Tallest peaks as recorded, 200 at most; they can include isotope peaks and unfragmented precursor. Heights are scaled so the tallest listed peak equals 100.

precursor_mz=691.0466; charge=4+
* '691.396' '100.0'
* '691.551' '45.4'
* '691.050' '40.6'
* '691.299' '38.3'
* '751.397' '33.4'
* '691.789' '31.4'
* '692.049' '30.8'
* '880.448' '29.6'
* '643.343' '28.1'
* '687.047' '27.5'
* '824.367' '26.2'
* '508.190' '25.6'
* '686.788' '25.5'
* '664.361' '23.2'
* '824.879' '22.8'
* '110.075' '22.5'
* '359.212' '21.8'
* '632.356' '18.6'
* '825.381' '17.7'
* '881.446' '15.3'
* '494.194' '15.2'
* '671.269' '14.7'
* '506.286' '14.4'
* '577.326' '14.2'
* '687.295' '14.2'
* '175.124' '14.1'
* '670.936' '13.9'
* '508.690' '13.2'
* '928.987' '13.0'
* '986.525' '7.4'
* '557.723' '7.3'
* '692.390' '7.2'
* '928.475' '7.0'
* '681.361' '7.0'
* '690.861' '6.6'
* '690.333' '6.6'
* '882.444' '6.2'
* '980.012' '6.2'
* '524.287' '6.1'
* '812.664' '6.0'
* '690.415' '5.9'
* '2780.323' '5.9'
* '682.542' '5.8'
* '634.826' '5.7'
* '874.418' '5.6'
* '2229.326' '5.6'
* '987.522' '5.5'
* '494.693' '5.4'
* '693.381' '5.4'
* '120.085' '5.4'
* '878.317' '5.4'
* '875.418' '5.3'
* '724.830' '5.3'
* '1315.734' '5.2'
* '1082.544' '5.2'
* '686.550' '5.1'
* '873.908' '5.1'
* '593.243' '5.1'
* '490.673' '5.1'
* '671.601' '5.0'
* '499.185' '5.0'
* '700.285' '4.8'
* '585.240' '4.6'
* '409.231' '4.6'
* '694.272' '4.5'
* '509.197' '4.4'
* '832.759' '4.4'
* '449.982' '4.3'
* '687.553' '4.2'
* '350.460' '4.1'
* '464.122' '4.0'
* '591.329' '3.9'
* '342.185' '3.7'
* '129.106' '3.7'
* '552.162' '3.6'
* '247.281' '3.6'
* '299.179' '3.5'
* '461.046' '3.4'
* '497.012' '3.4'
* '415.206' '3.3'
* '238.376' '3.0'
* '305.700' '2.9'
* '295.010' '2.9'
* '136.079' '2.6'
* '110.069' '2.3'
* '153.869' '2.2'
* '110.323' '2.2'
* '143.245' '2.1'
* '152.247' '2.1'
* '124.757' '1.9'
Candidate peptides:
1) [Carbamyl]-QGTC[Carbamidomethyl]QGSHVAQAC[Carbamidomethyl]VGHC[Carbamidomethyl]ESSAFPSR (50%)
Fragment annotation: b18³⁺ (670.94), prec-H2O⁴⁺ (686.55), prec-NH3⁴⁺ (686.79), prec⁴⁺ (691.05), imm H (110.07), b18³⁺+i (671.27), b18³⁺+2i (671.60), prec⁴⁺+i (691.30), prec⁴⁺+2i (691.55)

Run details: Biological source: Homo sapiens. Proteins were digested with trypsin. Frag. method: HCD.